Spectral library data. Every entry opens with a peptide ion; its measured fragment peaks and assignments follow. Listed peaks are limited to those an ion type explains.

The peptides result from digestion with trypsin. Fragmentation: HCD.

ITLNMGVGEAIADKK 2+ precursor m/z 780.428
[129.103,79] y1-H2O
[147.113,21] y1
[187.145,58] a2
[197.129,44] b2-H2O
[215.140,62] b2
[228.135,30] internal-LN
[246.091,17] internal-NM
[258.109,22] internal-GEA
[275.209,55] y2
[310.213,35] b3-H2O
[329.183,27] internal-TLN
[390.237,17] y3
[442.269,24] b4
[461.273,40] y4
[616.823,16] y12^2
[645.398,23] y6
[673.363,27] y13^2
[723.889,17] y14^2
[724.394,22] y14^2 iso1
[771.920,23] p-NH3^2
[831.460,88] y8
[930.529,22] y9
[987.551,100] y10
[1118.591,38] y11
[1232.636,38] y12
[1345.720,16] y13
Probability: 99%